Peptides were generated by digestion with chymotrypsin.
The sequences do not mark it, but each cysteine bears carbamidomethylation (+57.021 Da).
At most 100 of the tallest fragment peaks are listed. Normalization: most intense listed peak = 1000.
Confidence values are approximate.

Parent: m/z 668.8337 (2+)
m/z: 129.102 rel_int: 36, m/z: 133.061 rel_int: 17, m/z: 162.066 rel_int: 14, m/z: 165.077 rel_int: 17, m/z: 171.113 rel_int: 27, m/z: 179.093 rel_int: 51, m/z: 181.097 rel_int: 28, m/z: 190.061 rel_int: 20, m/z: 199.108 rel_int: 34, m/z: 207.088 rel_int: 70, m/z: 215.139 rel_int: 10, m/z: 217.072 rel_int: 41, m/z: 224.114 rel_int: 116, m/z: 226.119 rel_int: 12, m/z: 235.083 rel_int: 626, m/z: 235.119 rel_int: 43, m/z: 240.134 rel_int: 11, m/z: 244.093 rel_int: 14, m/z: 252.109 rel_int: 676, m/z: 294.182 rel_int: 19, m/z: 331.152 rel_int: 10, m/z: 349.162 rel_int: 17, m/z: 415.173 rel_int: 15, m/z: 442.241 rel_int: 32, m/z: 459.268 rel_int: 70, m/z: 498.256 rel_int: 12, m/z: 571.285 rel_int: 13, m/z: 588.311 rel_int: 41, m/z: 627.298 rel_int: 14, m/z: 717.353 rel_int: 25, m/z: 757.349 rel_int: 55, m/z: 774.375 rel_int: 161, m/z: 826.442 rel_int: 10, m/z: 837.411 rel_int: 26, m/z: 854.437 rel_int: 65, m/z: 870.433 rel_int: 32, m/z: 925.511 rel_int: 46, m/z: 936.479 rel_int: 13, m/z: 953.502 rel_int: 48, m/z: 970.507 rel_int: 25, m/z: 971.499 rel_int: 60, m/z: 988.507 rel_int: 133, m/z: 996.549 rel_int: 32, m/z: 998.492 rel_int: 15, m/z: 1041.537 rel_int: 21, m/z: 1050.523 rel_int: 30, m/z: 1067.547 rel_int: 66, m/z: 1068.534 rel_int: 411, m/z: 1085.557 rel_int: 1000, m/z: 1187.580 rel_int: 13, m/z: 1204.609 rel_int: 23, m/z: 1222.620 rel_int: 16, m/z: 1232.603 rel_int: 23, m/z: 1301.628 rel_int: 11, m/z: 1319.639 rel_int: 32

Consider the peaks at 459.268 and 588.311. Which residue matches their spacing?
The residue matching the gap of 129.043 is glutamate (E), residue mass 129.043.

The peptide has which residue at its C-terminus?
Asparagine, N.

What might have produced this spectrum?
NHPTLGEEARVN
Certainty: 0.99

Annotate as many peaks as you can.
y10+ = 1085.557; b2+ = 252.109; b2-NH3+ = 235.083; y10-NH3+ = 1068.534; y7+ = 774.375; y9+ = 988.507; a2+ = 224.114; y4+ = 459.268; y10-H2O+ = 1067.547; y7-NH3+ = 757.349; HP internal = 235.119; y5+ = 588.311; PT internal = 199.108; y4-NH3+ = 442.241; y8-NH3+ = 870.433; PT-H2O internal = 181.097; LG internal = 171.113; y6+ = 717.353; b11+ = 1204.609; b3+ = 349.162; y1+ = 133.061; y11+ = 1222.620; PTLGEE internal = 627.298; y5-NH3+ = 571.285; b11-NH3+ = 1187.580; PTLGE internal = 498.256; b3-H2O+ = 331.152; TL internal = 215.139

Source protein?
HotDog ACOT-type domain-containing protein (CELE_T07D3.9, O16725), residues 384 to 395.

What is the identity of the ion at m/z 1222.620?
The annotation at m/z 1222.620 is y11+, which stands for the last 11 residues (HPTLGEEARVN), charge 1+.

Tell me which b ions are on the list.
b2, b3 and b11.

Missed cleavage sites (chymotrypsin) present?
Missed cleavage count: 1; located after L5.